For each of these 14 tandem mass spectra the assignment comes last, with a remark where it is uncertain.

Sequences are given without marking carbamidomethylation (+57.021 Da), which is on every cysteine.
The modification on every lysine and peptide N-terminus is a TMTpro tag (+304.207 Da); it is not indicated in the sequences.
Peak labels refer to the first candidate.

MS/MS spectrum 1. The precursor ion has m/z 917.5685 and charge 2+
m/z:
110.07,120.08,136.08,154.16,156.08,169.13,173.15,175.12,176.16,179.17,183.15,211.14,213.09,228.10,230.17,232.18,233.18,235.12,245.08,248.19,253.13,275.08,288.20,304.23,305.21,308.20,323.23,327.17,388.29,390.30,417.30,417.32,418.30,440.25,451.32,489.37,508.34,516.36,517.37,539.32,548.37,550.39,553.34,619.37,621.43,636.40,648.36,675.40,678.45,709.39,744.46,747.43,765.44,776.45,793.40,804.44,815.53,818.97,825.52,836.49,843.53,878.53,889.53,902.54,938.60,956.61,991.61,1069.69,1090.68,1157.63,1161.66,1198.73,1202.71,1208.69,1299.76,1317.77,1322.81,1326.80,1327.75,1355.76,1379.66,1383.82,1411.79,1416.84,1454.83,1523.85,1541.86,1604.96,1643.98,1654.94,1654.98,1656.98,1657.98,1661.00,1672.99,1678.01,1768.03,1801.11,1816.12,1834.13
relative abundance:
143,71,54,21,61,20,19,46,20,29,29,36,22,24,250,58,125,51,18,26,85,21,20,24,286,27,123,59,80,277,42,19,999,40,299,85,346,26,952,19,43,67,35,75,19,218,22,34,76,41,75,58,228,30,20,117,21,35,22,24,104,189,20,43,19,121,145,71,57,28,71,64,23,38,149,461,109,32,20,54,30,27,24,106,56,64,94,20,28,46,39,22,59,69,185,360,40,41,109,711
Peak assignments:
m/z 418.30: b1
m/z 517.37: b2
m/z 1834.13: parent
m/z 1317.77: y9
m/z 508.34: y2
m/z 451.32: y1
m/z 305.21: cleaved tag
m/z 390.30: a1
m/z 765.44: y4
m/z 636.40: y3
m/z 878.53: y5
m/z 1299.76: y9-H2O
m/z 991.61: y6
m/z 956.61: b6
m/z 1416.84: y10
m/z 843.53: b5
m/z 489.37: a2
m/z 619.37: y3-NH3
m/z 744.46: b4
m/z 1069.69: b7
m/z 1198.73: b8
m/z 327.17: internal-VP[+15.9949]N
m/z 747.43: y4-H2O
m/z 1090.68: y7
m/z 440.25: internal-P[+15.9949]NVL
m/z 553.34: internal-P[+15.9949]NVLL
m/z 1326.80: b9
m/z 1383.82: b10
m/z 228.10: internal-P[+15.9949]N
m/z 825.52: b5-H2O
m/z 938.60: b6-H2O
ID: IVP[+15.9949]NVLLEQGK
Probability: 0.70

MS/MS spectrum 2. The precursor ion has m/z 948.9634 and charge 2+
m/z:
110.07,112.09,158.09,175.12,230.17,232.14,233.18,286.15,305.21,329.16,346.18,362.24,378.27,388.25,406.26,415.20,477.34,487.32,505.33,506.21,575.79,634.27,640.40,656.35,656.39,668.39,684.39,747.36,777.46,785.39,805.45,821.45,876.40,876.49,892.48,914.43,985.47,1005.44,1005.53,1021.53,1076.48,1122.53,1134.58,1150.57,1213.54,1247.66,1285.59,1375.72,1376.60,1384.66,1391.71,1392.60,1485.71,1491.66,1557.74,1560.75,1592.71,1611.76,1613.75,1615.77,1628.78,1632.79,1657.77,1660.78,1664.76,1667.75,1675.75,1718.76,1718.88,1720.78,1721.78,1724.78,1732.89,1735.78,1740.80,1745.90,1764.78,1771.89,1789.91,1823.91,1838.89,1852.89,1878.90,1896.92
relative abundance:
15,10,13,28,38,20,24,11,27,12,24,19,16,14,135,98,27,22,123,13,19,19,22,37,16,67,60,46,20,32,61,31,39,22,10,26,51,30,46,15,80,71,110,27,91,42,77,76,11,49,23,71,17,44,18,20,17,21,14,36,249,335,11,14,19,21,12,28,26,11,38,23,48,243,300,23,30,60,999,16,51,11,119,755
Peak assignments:
m/z 1896.92: parent
m/z 406.26: b1
m/z 505.33: b2
m/z 1076.48: y9
m/z 1392.60: y11
m/z 668.39: b3
m/z 747.36: y6
m/z 1491.66: y12
m/z 876.40: y7
m/z 821.45: b4
m/z 1005.44: y8
m/z 175.12: y1
m/z 477.34: a2
m/z 305.21: cleaved tag
m/z 1150.57: b7
m/z 346.18: y3
m/z 1391.71: b9
m/z 640.40: a3
m/z 487.32: b2-H2O
m/z 232.14: y2
m/z 575.79: b7^2+
m/z 634.27: y5
m/z 378.27: a1
m/z 110.07: H immonium
m/z 1021.53: b6
m/z 158.09: y1-NH3
m/z 506.21: y4
m/z 329.16: y3-NH3
m/z 892.48: b5
m/z 112.09: R-NH3 immonium
ID: TVYH[+15.9949]AEEIQCNGR
Probability: 0.40

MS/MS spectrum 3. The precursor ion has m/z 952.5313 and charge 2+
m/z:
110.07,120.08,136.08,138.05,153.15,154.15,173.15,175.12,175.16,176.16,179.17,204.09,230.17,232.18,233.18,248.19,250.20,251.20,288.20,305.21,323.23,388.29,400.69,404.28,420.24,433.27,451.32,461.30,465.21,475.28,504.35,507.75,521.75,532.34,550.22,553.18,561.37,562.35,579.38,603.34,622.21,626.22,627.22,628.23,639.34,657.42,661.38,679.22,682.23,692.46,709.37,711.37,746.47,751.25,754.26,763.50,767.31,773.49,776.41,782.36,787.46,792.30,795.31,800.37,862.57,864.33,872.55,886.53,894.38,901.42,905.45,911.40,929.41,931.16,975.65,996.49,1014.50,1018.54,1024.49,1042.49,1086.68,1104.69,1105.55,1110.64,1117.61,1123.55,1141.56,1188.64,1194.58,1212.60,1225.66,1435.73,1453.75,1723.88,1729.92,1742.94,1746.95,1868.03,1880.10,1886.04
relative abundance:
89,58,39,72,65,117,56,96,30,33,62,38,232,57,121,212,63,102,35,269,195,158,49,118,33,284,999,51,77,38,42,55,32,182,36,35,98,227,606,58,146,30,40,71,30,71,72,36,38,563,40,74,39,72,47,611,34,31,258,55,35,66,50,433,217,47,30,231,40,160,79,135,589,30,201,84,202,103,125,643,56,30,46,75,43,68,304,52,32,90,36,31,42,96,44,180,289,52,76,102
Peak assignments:
m/z 451.32: y1
m/z 1042.49: b6
m/z 763.50: y4
m/z 579.38: y2
m/z 929.41: b5
m/z 692.46: y3
m/z 800.37: b4
m/z 1141.56: b7
m/z 433.27: b1
m/z 305.21: cleaved tag
m/z 562.35: y2-NH3
m/z 862.57: y5
m/z 1014.50: a6
m/z 975.65: y6
m/z 532.34: b2
m/z 901.42: a5
m/z 911.40: b5-H2O
m/z 1024.49: b6-H2O
m/z 561.37: y2-H2O
m/z 1212.60: b8
m/z 661.38: b3
m/z 1123.55: b7-H2O
m/z 1086.68: y7-H2O
m/z 782.36: b4-H2O
m/z 1453.75: b10
m/z 504.35: a2
m/z 746.47: y4-NH3
m/z 1225.66: y8-H2O
m/z 1194.58: b8-H2O
m/z 1435.73: b10-H2O
m/z 1104.69: y7
ID: QVEDELVALQK + an aluminium ion in place of three protons (+23.958 Da) (site open)
Probability: 0.90

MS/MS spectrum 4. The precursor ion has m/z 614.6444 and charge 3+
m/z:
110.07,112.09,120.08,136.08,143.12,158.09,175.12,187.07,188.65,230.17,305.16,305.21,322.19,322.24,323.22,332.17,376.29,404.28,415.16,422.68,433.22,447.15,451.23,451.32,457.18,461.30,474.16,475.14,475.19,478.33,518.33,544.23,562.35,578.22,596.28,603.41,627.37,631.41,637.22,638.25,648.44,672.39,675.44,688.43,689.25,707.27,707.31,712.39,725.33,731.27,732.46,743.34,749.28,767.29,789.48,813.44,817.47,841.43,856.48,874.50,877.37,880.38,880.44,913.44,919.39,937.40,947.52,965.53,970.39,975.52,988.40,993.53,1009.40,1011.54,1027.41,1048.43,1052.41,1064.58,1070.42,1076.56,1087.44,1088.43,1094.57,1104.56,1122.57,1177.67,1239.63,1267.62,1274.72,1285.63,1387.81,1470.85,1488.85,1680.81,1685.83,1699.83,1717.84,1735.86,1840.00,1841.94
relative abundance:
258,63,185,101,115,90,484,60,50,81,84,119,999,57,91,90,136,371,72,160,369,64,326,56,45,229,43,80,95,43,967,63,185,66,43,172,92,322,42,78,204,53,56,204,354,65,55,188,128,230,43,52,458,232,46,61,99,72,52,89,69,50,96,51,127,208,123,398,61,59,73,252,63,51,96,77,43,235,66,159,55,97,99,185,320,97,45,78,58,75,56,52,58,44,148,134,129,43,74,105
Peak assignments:
m/z 322.19: y2
m/z 175.12: y1
m/z 749.28: y5-H2O
m/z 404.28: b1
m/z 767.29: y5
m/z 937.40: y7
m/z 562.35: b3
m/z 120.08: F immonium
m/z 376.29: a1
m/z 919.39: y7-H2O
m/z 305.21: cleaved tag
m/z 136.08: Y immonium
m/z 475.19: y3
m/z 158.09: y1-NH3
m/z 305.16: y2-NH3
m/z 638.25: y4
m/z 1048.43: y8-H2O
m/z 112.09: R-NH3 immonium
m/z 675.44: b4
m/z 880.38: y6
m/z 457.18: y3-H2O
ID: VTGLTEGLEYEFR plus an aluminium ion in place of three protons (+23.958 Da), site not determined
Probability: 0.90

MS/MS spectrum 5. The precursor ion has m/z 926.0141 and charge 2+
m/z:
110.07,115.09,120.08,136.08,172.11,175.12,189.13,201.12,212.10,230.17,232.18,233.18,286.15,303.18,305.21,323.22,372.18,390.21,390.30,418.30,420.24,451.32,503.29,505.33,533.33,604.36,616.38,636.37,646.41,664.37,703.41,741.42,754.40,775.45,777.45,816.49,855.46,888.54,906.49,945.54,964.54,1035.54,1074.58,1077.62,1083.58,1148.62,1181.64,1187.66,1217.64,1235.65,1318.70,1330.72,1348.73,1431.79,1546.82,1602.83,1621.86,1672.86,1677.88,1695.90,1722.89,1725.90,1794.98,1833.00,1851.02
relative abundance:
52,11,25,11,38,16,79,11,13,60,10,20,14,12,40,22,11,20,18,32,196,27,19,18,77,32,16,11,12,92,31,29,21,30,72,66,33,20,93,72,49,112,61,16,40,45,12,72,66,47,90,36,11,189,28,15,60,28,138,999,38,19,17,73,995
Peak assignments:
m/z 1851.02: parent
m/z 420.24: b1
m/z 1431.79: y12
m/z 1035.54: b6
m/z 906.49: b5
m/z 664.37: b3
m/z 1318.70: y11
m/z 189.13: y1
m/z 533.33: b2
m/z 777.45: b4
m/z 1187.66: y10
m/z 945.54: y8
m/z 1217.64: b8-H2O
m/z 816.49: y7
m/z 1074.58: y9
m/z 1235.65: b8
m/z 1148.62: b7
m/z 305.21: cleaved tag
m/z 172.11: y1-NH3
m/z 1330.72: b9-H2O
m/z 703.41: y6
m/z 390.21: y3
m/z 503.29: y4
m/z 505.33: a2
m/z 616.38: y5
m/z 286.15: y2-NH3
m/z 303.18: y2
m/z 636.37: a3
m/z 1348.73: b9
m/z 372.18: internal-LEE
ID: DIMLEELSLLSNR[+14.0157]
Probability: 0.90

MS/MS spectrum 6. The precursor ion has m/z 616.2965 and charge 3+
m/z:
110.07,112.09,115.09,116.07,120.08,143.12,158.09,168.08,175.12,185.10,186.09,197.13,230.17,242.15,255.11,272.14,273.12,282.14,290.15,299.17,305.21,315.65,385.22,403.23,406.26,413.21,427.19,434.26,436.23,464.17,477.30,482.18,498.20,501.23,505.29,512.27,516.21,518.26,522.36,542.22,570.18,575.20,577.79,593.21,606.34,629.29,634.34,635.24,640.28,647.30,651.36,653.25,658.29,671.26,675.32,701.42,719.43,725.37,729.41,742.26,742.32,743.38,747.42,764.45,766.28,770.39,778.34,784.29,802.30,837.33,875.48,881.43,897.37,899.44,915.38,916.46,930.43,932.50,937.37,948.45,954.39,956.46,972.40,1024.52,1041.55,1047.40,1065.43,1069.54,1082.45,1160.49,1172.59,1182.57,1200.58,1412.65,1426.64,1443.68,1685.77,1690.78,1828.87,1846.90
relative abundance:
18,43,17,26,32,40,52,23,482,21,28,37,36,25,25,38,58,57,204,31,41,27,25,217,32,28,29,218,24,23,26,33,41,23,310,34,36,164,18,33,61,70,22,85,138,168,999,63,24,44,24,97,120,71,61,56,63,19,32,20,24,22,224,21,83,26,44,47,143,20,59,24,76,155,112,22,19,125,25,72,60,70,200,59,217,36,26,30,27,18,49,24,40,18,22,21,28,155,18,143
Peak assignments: -
ID: unidentified

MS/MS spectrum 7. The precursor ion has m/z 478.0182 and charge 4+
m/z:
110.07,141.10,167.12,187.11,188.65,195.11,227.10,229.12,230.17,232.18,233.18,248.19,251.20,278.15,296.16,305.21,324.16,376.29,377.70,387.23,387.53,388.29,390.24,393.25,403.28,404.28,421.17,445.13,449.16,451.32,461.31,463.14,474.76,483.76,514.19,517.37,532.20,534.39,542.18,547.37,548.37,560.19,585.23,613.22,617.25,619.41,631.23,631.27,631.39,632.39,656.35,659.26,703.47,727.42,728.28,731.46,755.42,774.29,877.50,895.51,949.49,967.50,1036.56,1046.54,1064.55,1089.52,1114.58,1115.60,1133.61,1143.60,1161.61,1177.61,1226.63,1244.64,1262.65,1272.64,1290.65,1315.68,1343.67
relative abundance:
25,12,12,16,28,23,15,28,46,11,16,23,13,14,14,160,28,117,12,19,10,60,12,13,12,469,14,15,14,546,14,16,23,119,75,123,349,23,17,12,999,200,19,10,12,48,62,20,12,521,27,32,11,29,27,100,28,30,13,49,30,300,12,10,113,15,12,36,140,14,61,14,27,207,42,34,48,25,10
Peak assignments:
m/z 548.37: y2
m/z 451.32: y1
m/z 632.39: b3
m/z 404.28: b1
m/z 967.50: b6
m/z 560.19: internal-PD[+23.9581]PPE
m/z 305.21: cleaved tag
m/z 1133.61: a8
m/z 517.37: b2
m/z 376.29: a1
m/z 1064.55: b7
m/z 731.46: b4
m/z 631.23: internal-PD[+23.9581]PPEA
m/z 1161.61: b8
m/z 619.41: y3
m/z 1290.65: b9
m/z 1262.65: a9
m/z 1272.64: b9-H2O
m/z 949.49: b6-H2O
m/z 324.16: internal-PPE
m/z 229.12: internal-ID
m/z 195.11: internal-PP
m/z 463.14: internal-D[+23.9581]PPE
m/z 227.10: internal-PE
m/z 1143.60: b8-H2O
m/z 1036.56: a7
m/z 167.12: internal-PP-CO
m/z 703.47: a4
m/z 1046.54: b7-H2O
m/z 1343.67: b10-H2O
ID: VIDVPDPPEAPK with an aluminium ion in place of three protons (+23.958 Da) (unlocalised)
Probability: 0.90

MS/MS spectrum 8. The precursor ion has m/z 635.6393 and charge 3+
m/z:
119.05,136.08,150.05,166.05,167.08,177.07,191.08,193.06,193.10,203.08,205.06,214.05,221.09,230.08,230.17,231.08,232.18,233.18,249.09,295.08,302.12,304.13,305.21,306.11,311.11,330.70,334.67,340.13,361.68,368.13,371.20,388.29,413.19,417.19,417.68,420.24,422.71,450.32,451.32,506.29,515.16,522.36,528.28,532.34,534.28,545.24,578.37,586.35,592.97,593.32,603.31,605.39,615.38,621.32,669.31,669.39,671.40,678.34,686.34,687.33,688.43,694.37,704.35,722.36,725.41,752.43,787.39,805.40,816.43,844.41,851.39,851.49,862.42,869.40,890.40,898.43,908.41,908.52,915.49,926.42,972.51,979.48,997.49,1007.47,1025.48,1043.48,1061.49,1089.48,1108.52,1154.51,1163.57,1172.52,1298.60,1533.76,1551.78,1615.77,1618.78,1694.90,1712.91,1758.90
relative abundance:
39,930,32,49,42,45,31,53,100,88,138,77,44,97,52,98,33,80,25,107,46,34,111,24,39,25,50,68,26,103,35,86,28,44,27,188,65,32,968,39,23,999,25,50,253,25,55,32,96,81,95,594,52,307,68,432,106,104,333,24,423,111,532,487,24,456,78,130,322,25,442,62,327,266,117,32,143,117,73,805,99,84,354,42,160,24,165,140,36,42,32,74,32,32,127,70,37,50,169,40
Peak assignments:
m/z 522.36: y2
m/z 451.32: y1
m/z 136.08: Y immonium
m/z 926.42: b6
m/z 704.35: b4-H2O
m/z 722.36: b4
m/z 851.39: b5-H2O
m/z 862.42: b6-CH4SO
m/z 816.43: y4
m/z 621.32: b3
m/z 869.40: b5
m/z 534.28: b2
m/z 420.24: b1
m/z 1061.49: a7
m/z 1025.48: b7-CH4SO
m/z 908.41: b6-H2O
m/z 1089.48: b7
m/z 205.06: internal-M[+15.9949]G
m/z 805.40: b5-CH4SO
m/z 694.37: a4
m/z 305.21: cleaved tag
m/z 295.08: internal-MM[+31.9898]
m/z 368.13: internal-M[+15.9949]GY
m/z 193.10: internal-GY-CO
m/z 231.08: internal-TM[+15.9949]-H2O
m/z 603.31: b3-H2O
m/z 593.32: a3
m/z 177.07: internal-M[+15.9949]G-CO
m/z 221.09: internal-GY
m/z 506.29: a2
m/z 898.43: a6
m/z 249.09: internal-TM[+15.9949]
m/z 306.11: internal-TM[+15.9949]G
m/z 515.16: internal-GYMM[+31.9898]
ID: DNSTM[+15.9949]GYMM[+31.9898]AK
Probability: 0.50
Next best: DNSTM[+15.9949]GYM[+31.9898]MAK (0.40)
Positional isomers that this scan does not fully resolve.

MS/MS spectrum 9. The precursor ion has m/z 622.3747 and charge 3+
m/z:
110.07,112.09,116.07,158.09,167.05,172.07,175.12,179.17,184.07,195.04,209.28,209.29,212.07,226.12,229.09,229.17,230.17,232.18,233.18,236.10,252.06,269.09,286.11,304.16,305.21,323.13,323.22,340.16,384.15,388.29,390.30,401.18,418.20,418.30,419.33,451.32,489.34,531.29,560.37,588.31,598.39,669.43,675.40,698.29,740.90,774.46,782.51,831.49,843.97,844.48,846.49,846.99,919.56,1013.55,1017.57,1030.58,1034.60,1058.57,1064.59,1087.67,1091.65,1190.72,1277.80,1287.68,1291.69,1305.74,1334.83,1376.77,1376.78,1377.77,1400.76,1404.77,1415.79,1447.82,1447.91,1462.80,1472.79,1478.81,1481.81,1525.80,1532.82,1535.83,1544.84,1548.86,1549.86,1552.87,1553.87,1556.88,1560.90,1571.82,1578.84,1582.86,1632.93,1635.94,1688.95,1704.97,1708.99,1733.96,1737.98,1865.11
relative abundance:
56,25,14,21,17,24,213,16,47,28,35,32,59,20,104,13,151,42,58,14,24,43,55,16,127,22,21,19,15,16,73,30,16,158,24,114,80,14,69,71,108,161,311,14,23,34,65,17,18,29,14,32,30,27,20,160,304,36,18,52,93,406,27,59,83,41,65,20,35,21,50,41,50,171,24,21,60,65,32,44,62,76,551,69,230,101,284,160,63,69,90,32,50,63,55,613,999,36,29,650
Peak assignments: -
ID: not identified

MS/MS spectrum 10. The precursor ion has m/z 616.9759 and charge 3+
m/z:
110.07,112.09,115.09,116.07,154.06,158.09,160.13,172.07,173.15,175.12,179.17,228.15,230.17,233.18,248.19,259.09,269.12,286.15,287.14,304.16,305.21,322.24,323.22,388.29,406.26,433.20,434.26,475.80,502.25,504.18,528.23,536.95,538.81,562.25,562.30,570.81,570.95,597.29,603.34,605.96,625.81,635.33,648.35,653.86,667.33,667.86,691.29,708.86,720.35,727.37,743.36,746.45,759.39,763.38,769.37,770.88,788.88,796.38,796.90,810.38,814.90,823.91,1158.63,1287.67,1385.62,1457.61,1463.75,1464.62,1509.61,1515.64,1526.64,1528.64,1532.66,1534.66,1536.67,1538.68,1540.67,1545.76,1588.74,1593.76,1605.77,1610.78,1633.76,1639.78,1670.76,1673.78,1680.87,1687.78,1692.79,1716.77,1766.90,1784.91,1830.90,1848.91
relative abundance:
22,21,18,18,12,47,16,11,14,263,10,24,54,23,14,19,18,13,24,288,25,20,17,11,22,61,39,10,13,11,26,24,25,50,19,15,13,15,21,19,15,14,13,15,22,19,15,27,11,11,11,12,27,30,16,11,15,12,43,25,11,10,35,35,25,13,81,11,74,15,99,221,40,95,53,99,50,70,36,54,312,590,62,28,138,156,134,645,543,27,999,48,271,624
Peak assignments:
m/z 1848.91: parent
m/z 304.16: y2
m/z 175.12: y1
m/z 1545.76: b7
m/z 433.20: y3
m/z 562.25: y4
m/z 158.09: y1-NH3
m/z 434.26: b1
m/z 1287.67: b5
m/z 1158.63: b4
m/z 708.86: b6^2+
m/z 305.21: cleaved tag
m/z 287.14: y2-NH3
m/z 406.26: a1
m/z 112.09: R-NH3 immonium
m/z 562.30: y6^2+
m/z 597.29: b2
m/z 691.29: y5
m/z 570.81: b4-H2O^2+
m/z 635.33: b5-H2O^2+
m/z 286.15: y2-H2O
ID: EM[+31.9898]EKEEEER
Probability: 0.40

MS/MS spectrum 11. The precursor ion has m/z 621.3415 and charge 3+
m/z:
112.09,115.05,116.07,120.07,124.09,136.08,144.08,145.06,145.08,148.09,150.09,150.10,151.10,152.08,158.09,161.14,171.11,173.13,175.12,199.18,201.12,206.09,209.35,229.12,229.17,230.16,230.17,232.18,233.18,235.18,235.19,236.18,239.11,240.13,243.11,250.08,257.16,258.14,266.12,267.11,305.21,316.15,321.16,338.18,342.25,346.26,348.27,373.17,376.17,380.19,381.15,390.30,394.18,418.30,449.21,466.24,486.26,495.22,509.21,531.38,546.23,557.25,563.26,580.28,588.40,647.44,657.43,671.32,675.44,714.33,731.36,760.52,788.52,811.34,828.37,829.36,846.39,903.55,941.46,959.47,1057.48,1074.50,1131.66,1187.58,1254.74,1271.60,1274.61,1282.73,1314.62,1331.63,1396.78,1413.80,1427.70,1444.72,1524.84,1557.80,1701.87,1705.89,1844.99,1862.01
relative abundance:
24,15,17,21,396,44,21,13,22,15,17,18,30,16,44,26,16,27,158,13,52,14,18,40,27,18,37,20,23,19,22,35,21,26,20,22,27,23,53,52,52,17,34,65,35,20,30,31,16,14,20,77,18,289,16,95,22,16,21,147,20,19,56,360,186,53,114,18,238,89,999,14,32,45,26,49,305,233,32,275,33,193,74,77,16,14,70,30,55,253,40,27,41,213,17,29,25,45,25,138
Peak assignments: -
ID: unassigned

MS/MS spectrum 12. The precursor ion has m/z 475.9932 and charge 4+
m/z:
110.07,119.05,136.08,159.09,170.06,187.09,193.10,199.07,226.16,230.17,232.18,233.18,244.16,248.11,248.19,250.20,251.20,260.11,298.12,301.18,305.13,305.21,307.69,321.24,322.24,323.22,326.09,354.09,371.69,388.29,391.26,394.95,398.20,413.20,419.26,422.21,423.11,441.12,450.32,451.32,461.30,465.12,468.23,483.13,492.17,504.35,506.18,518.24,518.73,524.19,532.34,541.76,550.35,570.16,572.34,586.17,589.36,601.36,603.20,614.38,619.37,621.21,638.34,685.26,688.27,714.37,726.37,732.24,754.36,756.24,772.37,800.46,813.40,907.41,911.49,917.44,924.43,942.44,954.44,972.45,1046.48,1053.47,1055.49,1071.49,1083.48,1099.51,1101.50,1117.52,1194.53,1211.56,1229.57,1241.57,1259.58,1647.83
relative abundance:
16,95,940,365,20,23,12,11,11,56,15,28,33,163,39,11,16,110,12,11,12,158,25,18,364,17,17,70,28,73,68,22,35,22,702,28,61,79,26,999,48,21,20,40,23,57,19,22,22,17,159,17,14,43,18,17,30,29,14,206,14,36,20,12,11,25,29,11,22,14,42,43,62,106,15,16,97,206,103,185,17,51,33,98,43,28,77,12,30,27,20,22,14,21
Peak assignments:
m/z 451.32: y1
m/z 136.08: Y immonium
m/z 419.26: b1
m/z 159.09: W immonium
m/z 614.38: y2
m/z 972.45: b6
m/z 532.34: b2
m/z 305.21: cleaved tag
m/z 954.44: b6-H2O
m/z 441.12: internal-SE[+23.9581]AE
m/z 1101.50: b7
m/z 354.09: internal-E[+23.9581]AE
m/z 391.26: a1
m/z 504.35: a2
m/z 800.46: y3
m/z 1083.48: b7-H2O
m/z 772.37: b4
m/z 483.13: internal-E[+23.9581]AEE
m/z 601.36: b3-H2O
m/z 307.69: y2^2+
m/z 754.36: b4-H2O
m/z 911.49: y4-H2O
m/z 619.37: b3
m/z 226.16: y1^2+
ID: NISEAEEWYK with an aluminium ion in place of three protons (+23.958 Da) (unlocalised)
Probability: 0.90

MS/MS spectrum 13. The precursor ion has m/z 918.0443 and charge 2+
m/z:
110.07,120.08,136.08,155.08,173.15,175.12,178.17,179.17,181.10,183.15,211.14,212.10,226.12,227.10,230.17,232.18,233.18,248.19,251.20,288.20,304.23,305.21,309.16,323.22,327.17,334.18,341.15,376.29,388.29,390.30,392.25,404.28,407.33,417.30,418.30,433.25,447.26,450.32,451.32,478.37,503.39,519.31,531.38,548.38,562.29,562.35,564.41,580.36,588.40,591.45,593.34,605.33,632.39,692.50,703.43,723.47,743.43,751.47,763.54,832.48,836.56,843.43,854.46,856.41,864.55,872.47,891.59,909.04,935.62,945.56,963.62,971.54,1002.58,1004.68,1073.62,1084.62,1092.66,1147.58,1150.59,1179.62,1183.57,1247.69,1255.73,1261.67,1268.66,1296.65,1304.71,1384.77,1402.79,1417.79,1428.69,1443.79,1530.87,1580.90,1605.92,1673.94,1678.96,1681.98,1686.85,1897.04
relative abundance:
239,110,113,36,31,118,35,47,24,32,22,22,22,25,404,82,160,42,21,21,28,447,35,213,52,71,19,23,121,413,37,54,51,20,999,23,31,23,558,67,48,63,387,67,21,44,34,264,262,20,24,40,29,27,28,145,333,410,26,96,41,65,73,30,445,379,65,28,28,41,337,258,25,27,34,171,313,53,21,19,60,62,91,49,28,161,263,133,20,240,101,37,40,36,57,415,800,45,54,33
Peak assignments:
m/z 418.30: b1
m/z 451.32: y1
m/z 305.21: cleaved tag
m/z 864.55: b5
m/z 390.30: a1
m/z 751.47: b4
m/z 531.38: b2
m/z 872.47: y4
m/z 963.62: b6
m/z 743.43: y3
m/z 1092.66: b7
m/z 580.36: y2
m/z 1304.71: y8
m/z 588.40: b3
m/z 971.54: y5
m/z 1417.79: y9
m/z 1084.62: y6
m/z 723.47: a4
m/z 1384.77: b9
m/z 136.08: Y immonium
m/z 1255.73: b8
m/z 854.46: y4-H2O
m/z 334.18: internal-IGY
m/z 1247.69: y7
m/z 503.39: a2
m/z 562.35: y2-H2O
m/z 836.56: a5
m/z 447.26: internal-IGYL
m/z 909.04: parent-H2O^2+
m/z 935.62: a6
m/z 433.25: internal-GYLV
ID: IIGYLVEYQ[+0.9840]K
Probability: 0.99

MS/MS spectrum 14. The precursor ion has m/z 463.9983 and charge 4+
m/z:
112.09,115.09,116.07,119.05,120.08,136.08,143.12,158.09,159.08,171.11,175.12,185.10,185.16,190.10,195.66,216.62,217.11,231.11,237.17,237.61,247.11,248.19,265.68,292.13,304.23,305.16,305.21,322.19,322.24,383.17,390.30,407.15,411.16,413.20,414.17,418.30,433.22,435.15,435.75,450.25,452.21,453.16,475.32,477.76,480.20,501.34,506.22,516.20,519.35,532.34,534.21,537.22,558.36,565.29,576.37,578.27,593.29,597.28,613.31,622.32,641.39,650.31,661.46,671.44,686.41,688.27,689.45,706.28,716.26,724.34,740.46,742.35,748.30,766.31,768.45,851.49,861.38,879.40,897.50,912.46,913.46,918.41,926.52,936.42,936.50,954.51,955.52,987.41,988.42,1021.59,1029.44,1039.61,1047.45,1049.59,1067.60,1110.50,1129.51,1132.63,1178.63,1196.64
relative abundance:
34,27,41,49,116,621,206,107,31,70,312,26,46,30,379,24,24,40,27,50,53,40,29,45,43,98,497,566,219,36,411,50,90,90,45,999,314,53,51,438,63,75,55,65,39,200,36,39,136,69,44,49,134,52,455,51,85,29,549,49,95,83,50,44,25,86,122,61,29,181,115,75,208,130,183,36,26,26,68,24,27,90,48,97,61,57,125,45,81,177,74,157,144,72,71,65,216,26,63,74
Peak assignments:
m/z 418.30: b1
m/z 136.08: Y immonium
m/z 322.19: y2
m/z 613.31: y4
m/z 305.21: cleaved tag
m/z 576.37: b3
m/z 450.25: y3
m/z 390.30: a1
m/z 433.22: y3-NH3
m/z 175.12: y1
m/z 748.30: y5-H2O
m/z 143.12: internal-GL-CO
m/z 501.34: b2-H2O
m/z 1047.45: y8-H2O
m/z 519.35: b2
m/z 558.36: b3-H2O
m/z 766.31: y5
m/z 689.45: b4
m/z 120.08: F immonium
m/z 158.09: y1-NH3
m/z 305.16: y2-NH3
m/z 936.42: y7
m/z 918.41: y7-H2O
m/z 453.16: internal-EGLE[+23.9581]
m/z 171.11: internal-GL
m/z 661.46: a4
m/z 292.13: internal-YQ
m/z 671.44: b4-H2O
m/z 112.09: R-NH3 immonium
m/z 159.08: internal-TG
m/z 879.40: y6
m/z 861.38: y6-H2O
m/z 217.11: y3-NH3^2+
ID: ITGLVEGLEYQFR and an aluminium ion in place of three protons (+23.958 Da), position not fixed by the fragments
Probability: 0.90

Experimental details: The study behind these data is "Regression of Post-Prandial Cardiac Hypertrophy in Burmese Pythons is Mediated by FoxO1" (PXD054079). Organism(s): Python bivittatus. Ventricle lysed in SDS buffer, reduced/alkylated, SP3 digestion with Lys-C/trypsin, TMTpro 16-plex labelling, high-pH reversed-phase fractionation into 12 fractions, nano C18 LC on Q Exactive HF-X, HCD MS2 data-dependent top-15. The proteins were cleaved with trypsin. Note that the instrument was Q Exactive HF-X. Peaks come from MaxQuant's processed lists, in which most multiply charged fragments are given as 1+.